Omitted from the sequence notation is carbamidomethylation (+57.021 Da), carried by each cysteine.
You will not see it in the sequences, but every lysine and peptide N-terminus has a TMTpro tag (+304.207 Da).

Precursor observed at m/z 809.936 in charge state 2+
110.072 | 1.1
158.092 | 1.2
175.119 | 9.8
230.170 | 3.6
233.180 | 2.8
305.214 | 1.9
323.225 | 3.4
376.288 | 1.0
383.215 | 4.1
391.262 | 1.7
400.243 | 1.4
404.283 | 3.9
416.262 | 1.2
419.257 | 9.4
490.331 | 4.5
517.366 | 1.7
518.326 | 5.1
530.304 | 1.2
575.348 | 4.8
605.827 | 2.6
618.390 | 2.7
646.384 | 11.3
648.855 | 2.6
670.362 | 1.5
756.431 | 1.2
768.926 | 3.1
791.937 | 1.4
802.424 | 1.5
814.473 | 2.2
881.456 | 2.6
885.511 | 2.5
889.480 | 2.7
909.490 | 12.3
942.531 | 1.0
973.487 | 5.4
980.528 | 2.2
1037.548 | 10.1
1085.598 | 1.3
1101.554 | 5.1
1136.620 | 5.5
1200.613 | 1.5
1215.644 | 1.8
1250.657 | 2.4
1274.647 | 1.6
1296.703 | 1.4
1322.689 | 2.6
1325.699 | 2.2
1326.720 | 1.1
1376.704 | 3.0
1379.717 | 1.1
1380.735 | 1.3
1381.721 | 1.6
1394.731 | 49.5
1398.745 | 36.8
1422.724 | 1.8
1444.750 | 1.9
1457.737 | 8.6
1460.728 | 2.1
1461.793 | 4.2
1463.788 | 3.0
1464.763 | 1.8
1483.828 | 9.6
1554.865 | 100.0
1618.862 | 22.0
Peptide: NVGAPAAGM[Oxidation]NAAVR
Reliability: 0.99
Next best: none
Modified residues: oxidation on M9
Termini: one end was not made by the enzyme
Peak assignments:
  158.092 y1-NH3
  175.119 y1
  305.214 intact tag
  391.262 a1
  416.262 y4
  419.257 b1
  490.331 a2
  518.326 b2
  530.304 y5
  575.348 b3
  618.390 a4
  646.384 b4
  670.362 y7-CH4SO
  814.473 b6
  885.511 b7
  909.490 y10-CH4SO
  942.531 b8
  973.487 y10
  980.528 y11-CH4SO
  1037.548 y12-CH4SO
  1101.554 y12
  1136.620 y13-CH4SO
  1200.613 y13
  1274.647 b11
  1444.750 b13
  1618.862 precursor

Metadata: organism=Python bivittatus. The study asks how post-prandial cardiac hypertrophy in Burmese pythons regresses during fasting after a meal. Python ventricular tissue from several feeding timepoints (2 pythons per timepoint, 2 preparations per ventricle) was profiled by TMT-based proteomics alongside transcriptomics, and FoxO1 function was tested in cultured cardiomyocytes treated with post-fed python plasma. Experimental condition: material: heart ventricle tissue; mixed: pooled feeding timepoints (TMT multiplex). Cleavage enzyme: trypsin. The peptides were measured on Q Exactive HF-X. Fragments with a clear isotope pattern were recalculated as singly charged ions.